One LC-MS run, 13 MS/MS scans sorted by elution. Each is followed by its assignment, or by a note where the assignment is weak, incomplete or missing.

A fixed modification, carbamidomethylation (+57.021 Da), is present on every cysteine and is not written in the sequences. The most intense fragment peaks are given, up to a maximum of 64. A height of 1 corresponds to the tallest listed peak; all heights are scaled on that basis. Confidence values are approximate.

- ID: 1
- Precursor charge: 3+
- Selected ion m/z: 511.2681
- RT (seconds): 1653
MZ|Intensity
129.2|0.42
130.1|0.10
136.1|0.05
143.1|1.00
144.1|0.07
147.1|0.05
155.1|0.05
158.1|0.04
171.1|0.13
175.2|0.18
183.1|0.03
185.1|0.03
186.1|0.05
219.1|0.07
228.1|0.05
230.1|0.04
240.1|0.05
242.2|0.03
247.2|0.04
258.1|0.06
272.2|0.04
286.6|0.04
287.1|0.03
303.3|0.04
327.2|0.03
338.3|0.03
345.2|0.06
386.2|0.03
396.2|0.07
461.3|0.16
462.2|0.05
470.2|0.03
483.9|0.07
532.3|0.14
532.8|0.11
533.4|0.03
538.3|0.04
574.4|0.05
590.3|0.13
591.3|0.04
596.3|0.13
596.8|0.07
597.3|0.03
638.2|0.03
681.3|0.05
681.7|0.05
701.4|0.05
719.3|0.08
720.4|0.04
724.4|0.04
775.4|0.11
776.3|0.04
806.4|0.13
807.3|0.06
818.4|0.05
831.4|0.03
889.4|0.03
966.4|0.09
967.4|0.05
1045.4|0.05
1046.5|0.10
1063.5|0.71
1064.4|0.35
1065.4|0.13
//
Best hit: GIGIKPCSEEGTKR
ID confidence: 0.99
Chemical formula: C63H110N20O22S; Calculated monoisotopic mass: 1530.7824 Da; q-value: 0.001; Protein: Isocitrate dehydrogenase [NADP] (icd, P08200); Organism: Escherichia coli; Specificity: one end was not made by the enzyme
Peak annotations:
175.2  y1+ +R
303.3  y2+ +K
461.3  y4+ +GT
590.3  y5+ +E
719.3  y6+ +E
806.4  y7+ +S
966.4  y8+ +C
483.9  y8++
1063.5  y9+ +P
532.3  y9++
596.3  y10++ +K
681.3  y12++ +GI
171.1  b2+ +GI
228.1  b3+ +G
158.1  y1-NH3+
701.4  y6-H2O+
1045.4  y9-H2O+
1046.5  y9-NH3+
143.1  a2+
538.3  a6+
462.2  y4+ isotope
591.3  y5+ isotope
720.4  y6+ isotope
807.3  y7+ isotope
967.4  y8+ isotope
1064.4  y9+ isotope

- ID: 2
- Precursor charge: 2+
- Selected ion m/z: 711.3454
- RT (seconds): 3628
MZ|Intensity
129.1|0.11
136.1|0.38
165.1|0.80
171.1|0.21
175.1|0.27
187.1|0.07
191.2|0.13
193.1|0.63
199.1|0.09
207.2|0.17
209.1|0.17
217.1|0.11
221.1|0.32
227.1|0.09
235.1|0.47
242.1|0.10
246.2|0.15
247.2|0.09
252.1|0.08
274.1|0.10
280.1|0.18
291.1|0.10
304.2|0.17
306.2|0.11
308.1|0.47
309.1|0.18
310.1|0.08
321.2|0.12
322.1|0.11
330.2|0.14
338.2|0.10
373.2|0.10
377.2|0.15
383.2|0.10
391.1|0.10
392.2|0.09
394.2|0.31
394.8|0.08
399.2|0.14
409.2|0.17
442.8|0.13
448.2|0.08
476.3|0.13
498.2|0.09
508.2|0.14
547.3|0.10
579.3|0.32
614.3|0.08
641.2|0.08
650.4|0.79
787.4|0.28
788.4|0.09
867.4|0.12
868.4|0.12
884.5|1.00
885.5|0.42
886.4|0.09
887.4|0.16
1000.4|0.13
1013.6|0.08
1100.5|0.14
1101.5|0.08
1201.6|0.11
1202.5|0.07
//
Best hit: GYTSEPHAAVAYR
ID confidence: 0.99
Chemical formula: C63H92N18O20; Calculated monoisotopic mass: 1420.6735 Da; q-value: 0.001; Protein: Threonine synthase (thrC, P00934); Organism: Escherichia coli; Specificity: one end was not made by the enzyme
Peak annotations:
175.1  y1+ +R
338.2  y2+ +Y
508.2  y4+ +VA
579.3  y5+ +A
650.4  y6+ +A
787.4  y7+ +H
394.2  y7++
884.5  y8+ +P
442.8  y8++
1013.6  y9+ +E
1100.5  y10+ +S
1201.6  y11+ +T
221.1  b2+ +GY
322.1  b3+ +T
321.2  y2-NH3+
867.4  y8-NH3+
304.2  b3-H2O+
391.1  b4-H2O+
193.1  a2+
409.2  y3+ or b4+
136.1  immonium Y
788.4  y7+ isotope
885.5  y8+ isotope
1101.5  y10+ isotope
1202.5  y11+ isotope

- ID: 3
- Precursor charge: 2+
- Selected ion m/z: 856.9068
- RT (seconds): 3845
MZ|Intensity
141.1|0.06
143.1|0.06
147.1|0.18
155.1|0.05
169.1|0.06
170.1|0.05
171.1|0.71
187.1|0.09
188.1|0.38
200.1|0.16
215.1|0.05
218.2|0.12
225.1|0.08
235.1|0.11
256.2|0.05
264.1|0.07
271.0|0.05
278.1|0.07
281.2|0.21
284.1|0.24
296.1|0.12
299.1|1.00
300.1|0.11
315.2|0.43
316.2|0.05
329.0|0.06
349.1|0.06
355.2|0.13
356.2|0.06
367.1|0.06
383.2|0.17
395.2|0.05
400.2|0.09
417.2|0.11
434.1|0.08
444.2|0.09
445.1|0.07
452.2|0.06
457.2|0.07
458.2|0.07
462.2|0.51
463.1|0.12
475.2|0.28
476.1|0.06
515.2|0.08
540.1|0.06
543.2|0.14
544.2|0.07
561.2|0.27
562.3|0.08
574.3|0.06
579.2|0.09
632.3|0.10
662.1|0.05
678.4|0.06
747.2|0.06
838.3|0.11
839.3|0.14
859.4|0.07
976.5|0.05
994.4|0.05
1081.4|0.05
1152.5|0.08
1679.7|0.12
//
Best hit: [+27.9949]-AAQYVASHPGEVCPAK
ID confidence: 0.85
Chemical formula: C74H113N21O24S; Calculated monoisotopic mass: 1711.7988 Da; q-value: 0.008; Protein: Alkyl hydroperoxide reductase C (ahpC, P0AE10); Organism: Escherichia coli
Peak annotations:
147.1  y1+ +K
218.2  y2+ +A
315.2  y3+ +P
475.2  y4+ +C
574.3  y5+ +V
994.4  y9+
1081.4  y10+ +S
1152.5  y11+ +A
171.1  b2+ +[+27.9949]-AA
299.1  b3+ +Q
462.2  b4+ +Y
561.2  b5+ +V
632.3  b6+ +A
200.1  y2-H2O+
457.2  y4-H2O+
458.2  y4-NH3+
976.5  y9-H2O+
281.2  b3-H2O+
444.2  b4-H2O+
543.2  b5-H2O+
838.3  b8-H2O+
839.3  b8-NH3+
143.1  a2+
271.0  a3+
434.1  a4+
463.1  b4+ isotope
476.1  y4+ isotope
562.3  b5+ isotope

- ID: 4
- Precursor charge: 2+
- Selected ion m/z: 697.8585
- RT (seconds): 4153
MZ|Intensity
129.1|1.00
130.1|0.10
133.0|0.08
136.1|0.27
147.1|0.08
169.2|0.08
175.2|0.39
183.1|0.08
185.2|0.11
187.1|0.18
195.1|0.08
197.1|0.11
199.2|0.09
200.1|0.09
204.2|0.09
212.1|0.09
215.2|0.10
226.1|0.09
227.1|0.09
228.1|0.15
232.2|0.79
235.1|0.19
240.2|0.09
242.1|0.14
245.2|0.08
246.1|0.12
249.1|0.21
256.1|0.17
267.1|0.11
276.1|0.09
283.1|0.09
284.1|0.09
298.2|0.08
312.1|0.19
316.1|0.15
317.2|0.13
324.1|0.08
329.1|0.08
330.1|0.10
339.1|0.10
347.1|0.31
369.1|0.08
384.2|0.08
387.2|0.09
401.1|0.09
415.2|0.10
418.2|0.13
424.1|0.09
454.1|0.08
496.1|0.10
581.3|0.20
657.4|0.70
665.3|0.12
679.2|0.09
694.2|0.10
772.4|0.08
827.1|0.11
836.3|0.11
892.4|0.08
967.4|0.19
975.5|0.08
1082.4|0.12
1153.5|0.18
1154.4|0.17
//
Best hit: LKADCLLYAN[+0.9840]GR
ID confidence: 0.98
Chemical formula: C60H99N17O19S; Calculated monoisotopic mass: 1393.7024 Da; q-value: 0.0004; Protein: Soluble pyridine nucleotide transhydrogenase (sthA, Q8X727); Organism: Escherichia coli
Peak annotations:
175.2  y1+ +R
232.2  y2+ +G
347.1  y3+ +N[+0.9840]
418.2  y4+ +A
581.3  y5+ +Y
694.2  y6+ +L
967.4  y8+ +CL
1082.4  y9+ +D
1153.5  y10+ +A
242.1  b2+ +LK
329.1  y3-H2O+
330.1  y3-NH3+
136.1  immonium Y
1154.4  y10+ isotope

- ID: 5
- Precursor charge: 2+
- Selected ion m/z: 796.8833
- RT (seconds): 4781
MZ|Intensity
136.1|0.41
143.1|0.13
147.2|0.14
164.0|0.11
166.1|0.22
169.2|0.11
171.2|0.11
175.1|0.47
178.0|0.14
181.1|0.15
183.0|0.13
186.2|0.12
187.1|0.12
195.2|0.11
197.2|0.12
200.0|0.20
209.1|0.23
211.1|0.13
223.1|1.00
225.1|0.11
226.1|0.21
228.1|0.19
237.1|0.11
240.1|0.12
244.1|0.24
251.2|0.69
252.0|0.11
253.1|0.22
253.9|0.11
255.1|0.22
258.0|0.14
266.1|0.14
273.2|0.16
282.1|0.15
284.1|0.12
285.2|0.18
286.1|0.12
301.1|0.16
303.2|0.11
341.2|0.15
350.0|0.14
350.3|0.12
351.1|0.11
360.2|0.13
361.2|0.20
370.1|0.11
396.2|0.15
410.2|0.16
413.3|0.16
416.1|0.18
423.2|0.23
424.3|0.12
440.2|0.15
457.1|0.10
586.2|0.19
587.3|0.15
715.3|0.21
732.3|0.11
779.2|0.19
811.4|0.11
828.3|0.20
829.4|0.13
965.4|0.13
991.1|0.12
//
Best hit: SYVDYHIQFHQR
ID confidence: 0.99
Chemical formula: C73H101N21O20; Calculated monoisotopic mass: 1591.7532 Da; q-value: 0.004; Protein: Xaa-Pro dipeptidase (pepQ, Q8X8I1); Organism: Escherichia coli; Specificity: one end was not made by the enzyme
Peak annotations:
175.1  y1+ +R
303.2  y2+ +Q
440.2  y3+ +H
715.3  y5+ +QF
828.3  y6+ +I
965.4  y7+ +H
251.2  b2+ +SY
350.0  b3+ +V
285.2  y2-H2O+
423.2  y3-NH3+
223.1  a2+
136.1  immonium Y
829.4  y6+ isotope

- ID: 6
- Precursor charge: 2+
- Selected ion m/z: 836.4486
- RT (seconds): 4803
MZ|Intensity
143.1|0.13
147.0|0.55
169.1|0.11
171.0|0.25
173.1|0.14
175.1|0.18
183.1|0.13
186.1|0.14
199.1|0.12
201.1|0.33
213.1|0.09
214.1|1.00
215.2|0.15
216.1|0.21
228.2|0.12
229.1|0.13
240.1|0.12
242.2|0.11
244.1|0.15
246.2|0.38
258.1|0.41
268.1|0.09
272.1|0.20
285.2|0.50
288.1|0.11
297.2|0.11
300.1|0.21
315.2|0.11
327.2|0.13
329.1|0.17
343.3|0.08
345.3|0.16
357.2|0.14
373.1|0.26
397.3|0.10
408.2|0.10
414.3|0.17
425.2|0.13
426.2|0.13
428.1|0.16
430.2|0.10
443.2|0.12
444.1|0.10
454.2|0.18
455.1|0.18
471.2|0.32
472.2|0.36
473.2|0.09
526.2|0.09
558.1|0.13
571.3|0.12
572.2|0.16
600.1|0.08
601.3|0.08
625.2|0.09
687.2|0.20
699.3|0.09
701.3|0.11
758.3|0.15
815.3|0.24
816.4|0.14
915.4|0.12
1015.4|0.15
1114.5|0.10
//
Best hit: [+43.0058]-AVAEGASKVDGAEVVVK
ID confidence: 0.85
Chemical formula: C71H122N20O26; Calculated monoisotopic mass: 1670.8839 Da; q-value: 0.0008
Peak annotations:
147.0  y1+ +K
246.2  y2+ +V
345.3  y3+ +V
701.3  y7+
816.4  y8+ +D
915.4  y9+ +V
214.1  b2+ +[+43.0058]-AV
285.2  b3+ +A
414.3  b4+ +E
471.2  b5+ +G
228.2  y2-H2O+
229.1  y2-NH3+
327.2  y3-H2O+
186.1  a2+
443.2  a5+
601.3  a7+

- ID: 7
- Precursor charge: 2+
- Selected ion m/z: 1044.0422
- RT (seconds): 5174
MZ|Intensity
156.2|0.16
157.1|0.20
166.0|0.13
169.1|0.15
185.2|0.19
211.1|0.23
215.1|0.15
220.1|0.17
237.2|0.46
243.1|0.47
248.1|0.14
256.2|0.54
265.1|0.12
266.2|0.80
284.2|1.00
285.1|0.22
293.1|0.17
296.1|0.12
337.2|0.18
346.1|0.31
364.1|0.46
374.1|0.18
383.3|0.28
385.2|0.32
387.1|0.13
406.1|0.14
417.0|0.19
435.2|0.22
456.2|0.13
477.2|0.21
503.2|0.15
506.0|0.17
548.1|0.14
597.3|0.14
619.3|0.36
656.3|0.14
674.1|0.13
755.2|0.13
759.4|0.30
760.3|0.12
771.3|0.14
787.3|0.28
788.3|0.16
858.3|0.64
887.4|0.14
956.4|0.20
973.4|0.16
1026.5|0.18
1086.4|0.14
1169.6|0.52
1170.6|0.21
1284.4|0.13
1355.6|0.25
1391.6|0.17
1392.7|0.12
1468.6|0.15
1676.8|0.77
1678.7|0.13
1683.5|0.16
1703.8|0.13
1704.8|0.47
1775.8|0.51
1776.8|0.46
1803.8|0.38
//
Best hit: AAIEYAIAN[+0.9840]DRDSVTLVHK
ID confidence: 0.98
Chemical formula: C91H147N25O31; Calculated monoisotopic mass: 2086.0695 Da; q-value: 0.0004; Protein: Isocitrate dehydrogenase [NADP] (icd, P08200); Organism: Escherichia coli
Peak annotations:
284.2  y2+ +HK
383.3  y3+ +V
597.3  y5+ +TL
1169.6  y10+
1284.4  y11+ +N[+0.9840]
1355.6  y12+ +A
1468.6  y13+ +I
256.2  b3+ +AAI
385.2  b4+ +E
548.1  b5+ +Y
619.3  b6+ +A
1391.6  b13+
1704.8  b16+ +VTL
1803.8  b17+ +V
266.2  y2-H2O+
1170.6  y10+ isotope
1392.7  b13+ isotope

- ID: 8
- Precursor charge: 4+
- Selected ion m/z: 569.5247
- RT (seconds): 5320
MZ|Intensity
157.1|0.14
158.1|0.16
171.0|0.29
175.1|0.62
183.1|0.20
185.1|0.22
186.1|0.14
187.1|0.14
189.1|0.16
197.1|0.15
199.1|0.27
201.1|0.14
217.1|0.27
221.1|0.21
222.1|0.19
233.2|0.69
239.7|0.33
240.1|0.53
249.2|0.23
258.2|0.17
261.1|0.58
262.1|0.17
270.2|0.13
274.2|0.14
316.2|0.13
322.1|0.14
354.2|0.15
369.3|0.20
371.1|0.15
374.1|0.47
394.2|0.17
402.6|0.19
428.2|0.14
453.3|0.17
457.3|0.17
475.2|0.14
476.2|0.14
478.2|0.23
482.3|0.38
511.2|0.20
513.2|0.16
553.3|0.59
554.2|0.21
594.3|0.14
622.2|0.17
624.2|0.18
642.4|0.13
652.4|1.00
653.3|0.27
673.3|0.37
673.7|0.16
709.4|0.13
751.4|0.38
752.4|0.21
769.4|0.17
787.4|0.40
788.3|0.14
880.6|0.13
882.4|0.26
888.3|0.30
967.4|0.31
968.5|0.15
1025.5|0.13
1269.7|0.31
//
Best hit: PYITFPEGSEEHTYLHAQR
ID confidence: 0.99
Chemical formula: C103H147N27O32; Calculated monoisotopic mass: 2274.0705 Da; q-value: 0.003; Protein: Pyruvate dehydrogenase E1 component (aceE, P0AFG9); Organism: Escherichia coli; Specificity: one end was not made by the enzyme
Peak annotations:
175.1  y1+ +R
511.2  y4+ +HAQ
787.4  y6+ +YL
394.2  y6++
888.3  y7+ +T
1025.5  y8+ +H
513.2  y8++
642.4  y10++ +EE
261.1  b2+ +PY
475.2  b4+ +IT
622.2  b5+ +F
157.1  y1-H2O+
158.1  y1-NH3+
233.2  a2+
594.3  a5+
374.1  y3+ or b3+
788.3  y6+ isotope

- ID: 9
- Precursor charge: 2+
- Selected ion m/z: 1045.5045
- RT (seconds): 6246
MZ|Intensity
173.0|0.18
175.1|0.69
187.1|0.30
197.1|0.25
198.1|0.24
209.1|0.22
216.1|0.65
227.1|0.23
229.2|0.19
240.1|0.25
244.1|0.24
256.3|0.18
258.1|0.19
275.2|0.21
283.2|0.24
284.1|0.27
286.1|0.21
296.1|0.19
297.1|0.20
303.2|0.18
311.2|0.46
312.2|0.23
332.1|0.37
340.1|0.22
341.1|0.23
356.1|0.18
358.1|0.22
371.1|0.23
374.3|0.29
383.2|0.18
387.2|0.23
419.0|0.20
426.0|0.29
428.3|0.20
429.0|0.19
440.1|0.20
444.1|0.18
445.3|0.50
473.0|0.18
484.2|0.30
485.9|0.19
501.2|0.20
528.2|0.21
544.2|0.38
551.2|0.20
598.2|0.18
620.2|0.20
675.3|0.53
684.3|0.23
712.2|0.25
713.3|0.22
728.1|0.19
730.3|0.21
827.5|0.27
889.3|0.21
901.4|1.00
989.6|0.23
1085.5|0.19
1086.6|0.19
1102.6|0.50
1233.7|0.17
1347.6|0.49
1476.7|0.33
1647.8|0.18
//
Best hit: [+43.0058]-ATIDGLENMNSPEMVAAKR
ID confidence: 0.70
Peak annotations:
175.1  y1+ +R
303.2  y2+ +K
374.3  y3+ +A
445.3  y4+ +A
544.2  y5+ +V
675.3  y6+ +M
901.4  y8+ +PE
1102.6  y10+ +NS
1233.7  y11+ +M
1347.6  y12+ +N
1476.7  y13+ +E
216.1  b2+ +[+43.0058]-AT
444.1  b4+ +ID
501.2  b5+ +G
286.1  y2-NH3+
428.3  y4-NH3+
311.2  b3-H2O+
1085.5  b10-NH3+ or y10-NH3+

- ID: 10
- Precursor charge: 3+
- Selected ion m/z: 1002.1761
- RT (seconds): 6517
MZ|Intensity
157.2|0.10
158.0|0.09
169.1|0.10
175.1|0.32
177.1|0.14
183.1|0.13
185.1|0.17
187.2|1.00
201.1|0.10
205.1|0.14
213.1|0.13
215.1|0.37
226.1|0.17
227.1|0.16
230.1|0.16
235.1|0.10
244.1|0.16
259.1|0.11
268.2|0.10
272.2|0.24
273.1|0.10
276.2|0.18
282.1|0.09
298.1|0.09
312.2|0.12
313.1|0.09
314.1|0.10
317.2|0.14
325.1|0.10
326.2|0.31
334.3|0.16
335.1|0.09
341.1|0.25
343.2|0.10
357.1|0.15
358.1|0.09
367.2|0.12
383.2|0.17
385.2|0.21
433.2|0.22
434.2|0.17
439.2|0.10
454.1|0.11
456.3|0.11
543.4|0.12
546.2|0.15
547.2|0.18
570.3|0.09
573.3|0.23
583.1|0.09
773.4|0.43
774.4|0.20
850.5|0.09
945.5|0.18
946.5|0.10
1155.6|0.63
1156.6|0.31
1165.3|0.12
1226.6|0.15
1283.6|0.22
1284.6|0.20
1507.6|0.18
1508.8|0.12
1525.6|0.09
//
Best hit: TIIGFGSPN[+0.9840]KAGTHDSHGAPLGDAEIALTR
ID confidence: 0.65
Peak annotations:
175.1  y1+ +R
276.2  y2+ +T
573.3  y5+ +IAL
945.5  y9+
1155.6  y11+ +PL
1226.6  y12+ +A
1283.6  y13+ +G
1507.6  y15+ +SH
1165.3  y23++
215.1  b2+ +TI
385.2  b4+ +IG
259.1  y2-NH3+
367.2  b4-H2O+
187.2  a2+
773.4  y7+ or b8+
946.5  y9+ isotope
1156.6  y11+ isotope
1284.6  y13+ isotope
1508.8  y15+ isotope

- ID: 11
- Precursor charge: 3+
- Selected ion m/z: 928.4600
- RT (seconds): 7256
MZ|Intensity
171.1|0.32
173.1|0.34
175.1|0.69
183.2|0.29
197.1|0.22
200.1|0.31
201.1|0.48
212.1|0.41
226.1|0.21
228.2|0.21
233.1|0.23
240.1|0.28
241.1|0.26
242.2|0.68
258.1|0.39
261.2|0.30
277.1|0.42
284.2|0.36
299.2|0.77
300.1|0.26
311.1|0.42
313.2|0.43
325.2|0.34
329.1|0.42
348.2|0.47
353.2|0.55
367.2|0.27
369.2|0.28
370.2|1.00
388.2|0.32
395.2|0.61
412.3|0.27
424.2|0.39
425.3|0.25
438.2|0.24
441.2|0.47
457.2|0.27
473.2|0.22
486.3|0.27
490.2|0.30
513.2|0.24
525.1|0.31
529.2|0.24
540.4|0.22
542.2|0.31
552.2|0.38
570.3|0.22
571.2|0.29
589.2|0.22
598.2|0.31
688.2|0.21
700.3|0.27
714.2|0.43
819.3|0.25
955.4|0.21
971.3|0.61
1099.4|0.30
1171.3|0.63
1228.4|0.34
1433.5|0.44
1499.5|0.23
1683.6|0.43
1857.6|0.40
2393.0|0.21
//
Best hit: [+43.0058]-ERQEQQEQEAAELQAVTAIAEGRR
ID confidence: 0.40
Peak annotations:
175.1  y1+ +R
388.2  y3+ +GR
819.3  y22+++
173.1  b1+ +[+43.0058]-E
329.1  b2+ +R
457.2  b3+ +Q
714.2  b5+ +EQ
486.3  b7++ +QE
1499.5  b12+
313.2  y2-H2O+
370.2  y3-H2O+
570.3  y5-H2O+
571.2  y5-NH3+
311.1  b2-H2O+
513.2  y15-H2O+++ or y10-H2O++
971.3  b7+ or y18++
1099.4  b8+ or y20++
1228.4  b9+ or y22++

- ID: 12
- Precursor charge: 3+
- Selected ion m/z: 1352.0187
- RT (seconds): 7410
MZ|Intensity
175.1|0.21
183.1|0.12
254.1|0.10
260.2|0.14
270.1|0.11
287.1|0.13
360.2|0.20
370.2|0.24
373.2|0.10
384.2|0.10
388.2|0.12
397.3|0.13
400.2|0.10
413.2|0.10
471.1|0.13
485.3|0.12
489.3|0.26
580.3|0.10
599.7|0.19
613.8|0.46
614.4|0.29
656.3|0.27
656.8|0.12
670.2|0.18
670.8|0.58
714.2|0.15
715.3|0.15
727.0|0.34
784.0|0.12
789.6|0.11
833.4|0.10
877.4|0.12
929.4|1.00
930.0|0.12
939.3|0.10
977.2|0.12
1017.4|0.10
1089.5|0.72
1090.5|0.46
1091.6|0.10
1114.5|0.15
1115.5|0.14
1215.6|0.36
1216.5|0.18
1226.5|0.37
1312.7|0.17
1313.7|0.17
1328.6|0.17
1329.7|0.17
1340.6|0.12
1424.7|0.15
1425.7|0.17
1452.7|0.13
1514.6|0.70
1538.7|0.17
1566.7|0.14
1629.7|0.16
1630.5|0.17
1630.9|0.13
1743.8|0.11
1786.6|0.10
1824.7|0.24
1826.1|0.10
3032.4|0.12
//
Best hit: AQSLASRYPDHLIIGSDQVCVLDGEITGKPLTEENAR isolated at M+1
ID confidence: 0.98
Chemical formula: C173H282N50O60S; Calculated monoisotopic mass: 4052.0273 Da; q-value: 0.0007; Protein: 7-methyl-GTP pyrophosphatase (yceF, P58626); Organism: Escherichia coli
Peak annotations:
175.1  y1+ +R
360.2  y3+ +NA
489.3  y4+ +E
929.4  y8+
1114.5  y10+ +GK
1215.6  y11+ +T
1328.6  y12+ +I
1514.6  y14+ +GE
1629.7  y15+ +D
287.1  b3+ +AQS
400.2  b4+ +L
714.2  b7+ +ASR
877.4  b8+ +Y
1089.5  b10+ +PD
1226.5  b11+ +H
613.8  b11++
670.8  b12++ +L
1452.7  b13+ +I
727.0  b13++
977.2  b18++
183.1  b2-NH3+
270.1  b3-NH3+
1017.4  b19-H2O++
1424.7  a13+
471.1  b5+ or y4-H2O+
1090.5  b10+ isotope
1216.5  y11+ isotope
1329.7  y12+ isotope
1630.5  y15+ isotope

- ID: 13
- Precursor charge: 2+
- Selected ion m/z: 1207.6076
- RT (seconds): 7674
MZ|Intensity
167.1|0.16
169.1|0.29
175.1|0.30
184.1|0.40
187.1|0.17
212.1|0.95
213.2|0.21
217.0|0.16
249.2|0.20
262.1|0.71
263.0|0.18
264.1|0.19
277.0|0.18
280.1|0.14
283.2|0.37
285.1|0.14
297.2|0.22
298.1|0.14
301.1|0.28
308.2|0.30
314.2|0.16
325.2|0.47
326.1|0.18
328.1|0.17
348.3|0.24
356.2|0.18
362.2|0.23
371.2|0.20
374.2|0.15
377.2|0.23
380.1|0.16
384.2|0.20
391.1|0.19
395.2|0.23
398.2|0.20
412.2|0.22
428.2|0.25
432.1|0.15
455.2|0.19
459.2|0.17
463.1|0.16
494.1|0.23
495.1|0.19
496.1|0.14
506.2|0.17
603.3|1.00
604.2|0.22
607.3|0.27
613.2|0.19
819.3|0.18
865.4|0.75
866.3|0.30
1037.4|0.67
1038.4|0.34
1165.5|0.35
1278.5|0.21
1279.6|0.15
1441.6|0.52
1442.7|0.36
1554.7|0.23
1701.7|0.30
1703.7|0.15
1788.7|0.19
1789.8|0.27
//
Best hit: EGNPNLSFIYLKGDFDVIESR isolated at M+1
ID confidence: 0.99
Chemical formula: C109H165N27O35; Calculated monoisotopic mass: 2412.1961 Da; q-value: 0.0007; Protein: Thermoresistant gluconokinase (gntK, P46859); Organism: Escherichia coli
Peak annotations:
175.1  y1+ +R
262.1  y2+ +S
391.1  y3+ +E
603.3  y5+ +VI
865.4  y7+ +FD
1037.4  y9+ +GD
1165.5  y10+ +K
1278.5  y11+ +L
1441.6  y12+ +Y
1554.7  y13+ +I
1701.7  y14+ +F
187.1  b2+ +EG
301.1  b3+ +N
398.2  b4+ +P
374.2  y3-NH3+
380.1  b4-H2O+
494.1  b5-H2O+
607.3  b6-H2O+
604.2  y5+ isotope
866.3  y7+ isotope
1038.4  y9+ isotope
1279.6  y11+ isotope
1442.7  y12+ isotope

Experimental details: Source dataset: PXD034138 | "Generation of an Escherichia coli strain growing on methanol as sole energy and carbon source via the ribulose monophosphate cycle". Biological source: Escherichia coli. The study compares the proteome of an ancestral methanol-dependent Escherichia coli strain (BW25113 ΔfrmA ΔtpiA expressing mdh, hps and phi) grown on methanol plus pyruvate with that of an evolved synthetic methylotroph grown on methanol alone. Five biological replicate cultures per strain were harvested at mid-exponential phase and analysed by label-free proteomics. Experimental condition: material: cells. Protein digestion was performed with trypsin. The spectra were recorded on Orbitrap Fusion Lumos. The fragment scans are low resolution (about ±0.5 m/z).